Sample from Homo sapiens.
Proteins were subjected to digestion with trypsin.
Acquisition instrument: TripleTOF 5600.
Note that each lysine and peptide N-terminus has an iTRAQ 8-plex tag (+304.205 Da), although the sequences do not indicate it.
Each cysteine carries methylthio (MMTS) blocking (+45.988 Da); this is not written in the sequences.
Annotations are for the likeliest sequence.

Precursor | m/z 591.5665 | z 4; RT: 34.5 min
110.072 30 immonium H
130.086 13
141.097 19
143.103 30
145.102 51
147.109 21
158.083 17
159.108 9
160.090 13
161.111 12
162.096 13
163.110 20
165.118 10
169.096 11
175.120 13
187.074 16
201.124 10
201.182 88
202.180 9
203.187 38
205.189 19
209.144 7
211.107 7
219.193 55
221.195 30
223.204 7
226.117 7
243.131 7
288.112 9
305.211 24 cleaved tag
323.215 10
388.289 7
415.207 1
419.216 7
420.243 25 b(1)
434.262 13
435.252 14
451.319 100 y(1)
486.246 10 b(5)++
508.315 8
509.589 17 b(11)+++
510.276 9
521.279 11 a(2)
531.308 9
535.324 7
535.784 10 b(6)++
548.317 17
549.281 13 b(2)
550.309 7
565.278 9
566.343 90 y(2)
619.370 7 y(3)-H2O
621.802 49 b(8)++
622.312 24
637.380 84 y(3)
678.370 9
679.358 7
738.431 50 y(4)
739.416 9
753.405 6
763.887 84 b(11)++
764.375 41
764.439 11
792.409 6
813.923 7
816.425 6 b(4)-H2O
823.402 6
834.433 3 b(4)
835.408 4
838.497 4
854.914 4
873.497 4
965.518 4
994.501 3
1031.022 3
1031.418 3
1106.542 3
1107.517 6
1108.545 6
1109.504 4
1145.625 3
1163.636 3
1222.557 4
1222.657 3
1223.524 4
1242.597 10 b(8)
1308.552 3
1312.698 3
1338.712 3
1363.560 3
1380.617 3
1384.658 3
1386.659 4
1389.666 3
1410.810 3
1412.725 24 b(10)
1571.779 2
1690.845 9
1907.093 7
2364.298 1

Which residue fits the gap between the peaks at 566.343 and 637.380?
The residue mass of alanine (A) is 71.037, which matches the gap of 71.037.

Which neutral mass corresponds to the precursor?
The value is 2362.237 Da, the product of (m/z − 1.00728) and 4.

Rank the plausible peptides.
1) DEERHVGDLGNVTADK (confidence 99%)

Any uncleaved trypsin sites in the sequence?
The sequence shows 1: after R4.

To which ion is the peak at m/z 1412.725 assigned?
Assignment for m/z 1412.725: b(10), i.e. the first 10 residues (DEERHVGDLG), charge 1+.

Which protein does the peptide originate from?
Superoxide dismutase [Cu-Zn] (SOD1, P00441), residues 77 to 92.

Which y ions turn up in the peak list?
y1, y2, y3 and y4.